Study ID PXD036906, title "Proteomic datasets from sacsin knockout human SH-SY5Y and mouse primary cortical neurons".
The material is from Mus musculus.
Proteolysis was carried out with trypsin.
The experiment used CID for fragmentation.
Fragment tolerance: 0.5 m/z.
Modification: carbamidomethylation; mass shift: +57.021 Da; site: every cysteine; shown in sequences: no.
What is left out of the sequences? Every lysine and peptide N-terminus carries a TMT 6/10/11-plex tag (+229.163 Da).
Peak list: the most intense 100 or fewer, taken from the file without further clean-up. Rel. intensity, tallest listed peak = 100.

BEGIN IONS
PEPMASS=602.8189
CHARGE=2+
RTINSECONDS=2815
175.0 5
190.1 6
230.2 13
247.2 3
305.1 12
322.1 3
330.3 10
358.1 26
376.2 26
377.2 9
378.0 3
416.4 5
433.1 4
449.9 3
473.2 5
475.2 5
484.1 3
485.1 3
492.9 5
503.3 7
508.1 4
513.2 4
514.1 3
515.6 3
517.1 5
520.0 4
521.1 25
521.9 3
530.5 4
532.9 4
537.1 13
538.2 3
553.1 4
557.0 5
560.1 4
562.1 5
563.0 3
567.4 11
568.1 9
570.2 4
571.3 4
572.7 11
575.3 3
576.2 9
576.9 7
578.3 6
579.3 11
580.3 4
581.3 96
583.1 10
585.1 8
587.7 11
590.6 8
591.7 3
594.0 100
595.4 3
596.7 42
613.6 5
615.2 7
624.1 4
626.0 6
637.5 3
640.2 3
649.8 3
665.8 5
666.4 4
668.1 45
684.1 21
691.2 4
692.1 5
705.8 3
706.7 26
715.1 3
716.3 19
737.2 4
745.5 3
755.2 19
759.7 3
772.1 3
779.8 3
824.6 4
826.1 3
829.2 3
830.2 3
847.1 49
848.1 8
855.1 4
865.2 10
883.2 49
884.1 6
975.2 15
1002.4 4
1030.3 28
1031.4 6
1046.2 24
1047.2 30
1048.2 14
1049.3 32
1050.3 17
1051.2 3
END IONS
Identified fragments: y1 (175.0) | y2 (322.1) | b1 (358.1) | y3-NH3 (433.1) | y4-NH3 (520.0) | b2 (521.1) | b2 M+1 (521.9) | y4 (537.1) | y4 M+1 (538.2) | precursor-H2O^2 (594.0) | a3 (640.2) | b3 (668.1) | y5 (684.1) | b4-H2O (737.2) | b4 (755.2) | y6-H2O (829.2) | y6 (847.1) | y6 M+1 (848.1) | b5-H2O (865.2) | b5 (883.2) | b5 M+1 (884.1) | a6 (1002.4) | b6 (1030.3) | b6 M+1 (1031.4)
Hits: {"QYFSQFR": 0.99}
PTMs: only the fixed ones | Monoisotopic mass: 1203.6239 Da | Precursor error: -0.6 ppm | Matched intensity: 39% | Cleavages seen: 6 of 6 | Observed mass: 1203.623 Da | Order not shown by the fragments: none